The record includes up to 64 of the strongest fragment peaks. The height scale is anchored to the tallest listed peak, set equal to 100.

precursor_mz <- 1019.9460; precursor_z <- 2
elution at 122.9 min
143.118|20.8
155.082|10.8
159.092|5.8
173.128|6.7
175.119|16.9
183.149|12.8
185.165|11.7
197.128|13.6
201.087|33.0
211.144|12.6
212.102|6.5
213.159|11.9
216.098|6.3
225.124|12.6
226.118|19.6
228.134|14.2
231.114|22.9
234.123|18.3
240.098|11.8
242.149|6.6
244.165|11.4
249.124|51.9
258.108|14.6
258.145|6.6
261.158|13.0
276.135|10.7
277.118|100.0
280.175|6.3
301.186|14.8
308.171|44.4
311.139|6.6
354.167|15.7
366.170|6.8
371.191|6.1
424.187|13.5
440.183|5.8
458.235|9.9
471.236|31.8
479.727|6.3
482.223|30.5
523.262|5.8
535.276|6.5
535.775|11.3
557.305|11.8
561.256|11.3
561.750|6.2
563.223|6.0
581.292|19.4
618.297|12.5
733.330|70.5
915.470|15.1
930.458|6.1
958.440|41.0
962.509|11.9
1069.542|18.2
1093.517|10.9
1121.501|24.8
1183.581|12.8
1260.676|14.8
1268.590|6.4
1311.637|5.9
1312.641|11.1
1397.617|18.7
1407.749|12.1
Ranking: {"[Carbamidomethyl]-IHYFDPQYFEFEFEA": 0.75}
Measured neutral mass: 2037.877 Da
Labelled peaks: a1 143.118; y2-H2O 201.087; a2 280.175; b2 308.171; y3 366.170; int FEF 424.187; int YFE 440.183; b3 471.236; b7++ 479.727; b8++ 561.256; int HYFD 563.223; b4 618.297; b5 733.330; b7 958.440; b8 1121.501; b9 1268.590; b10 1397.617

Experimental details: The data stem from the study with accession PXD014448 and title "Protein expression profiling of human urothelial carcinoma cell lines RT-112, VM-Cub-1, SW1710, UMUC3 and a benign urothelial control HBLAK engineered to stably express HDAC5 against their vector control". The sample under study is from Homo sapiens. Conditions of this sample: strain: UM-UC-3; material: cultured cells; genotype: HDAC5 overexpression (lentiviral); health: urothelial carcinoma; medium: DMEM GlutaMAX with 10% fetal calf serum. The peptides come from proteins digested with trypsin. Data were collected with HCD fragmentation on Q Exactive.